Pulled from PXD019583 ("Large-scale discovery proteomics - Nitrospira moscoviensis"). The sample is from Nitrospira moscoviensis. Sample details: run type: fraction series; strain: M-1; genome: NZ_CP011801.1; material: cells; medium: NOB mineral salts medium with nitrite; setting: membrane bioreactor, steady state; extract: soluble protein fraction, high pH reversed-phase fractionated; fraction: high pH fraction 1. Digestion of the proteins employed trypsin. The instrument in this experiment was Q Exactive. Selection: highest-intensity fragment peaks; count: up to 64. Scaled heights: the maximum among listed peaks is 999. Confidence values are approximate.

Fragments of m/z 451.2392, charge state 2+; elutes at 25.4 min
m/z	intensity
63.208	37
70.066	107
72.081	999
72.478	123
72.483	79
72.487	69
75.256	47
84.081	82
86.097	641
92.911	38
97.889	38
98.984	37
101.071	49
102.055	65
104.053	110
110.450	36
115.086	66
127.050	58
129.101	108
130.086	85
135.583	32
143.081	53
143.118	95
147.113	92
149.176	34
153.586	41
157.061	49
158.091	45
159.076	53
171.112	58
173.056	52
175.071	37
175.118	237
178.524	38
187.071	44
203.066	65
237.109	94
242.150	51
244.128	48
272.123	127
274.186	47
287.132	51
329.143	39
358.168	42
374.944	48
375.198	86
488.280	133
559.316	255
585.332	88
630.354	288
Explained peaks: y1 +R = 175.118; y3 +AE = 375.198; y4 +L = 488.280; y5 +A = 559.316; y6 +A = 630.354; b2 +GD = 173.056; b3 +V = 272.123; y1-NH3 = 158.091; y2-NH3 = 287.132; y3-NH3 = 358.168; a3 = 244.128; AA-CO internal = 115.086; AA internal = 143.081; VA-CO internal = 143.118; VA internal = 171.112; VAA internal = 242.150; imm V = 72.081; imm L/I = 86.097; imm E = 102.055
Likeliest peptide: GDVAALAER
How sure: confident, 99%
PTMs: none | Cleavages seen: 6 of 8 | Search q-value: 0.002 | Taxon: Nitrospira moscoviensis | Neutral mass: 900.464 Da | Residues the ladder does not order: G1-D2, A7-E8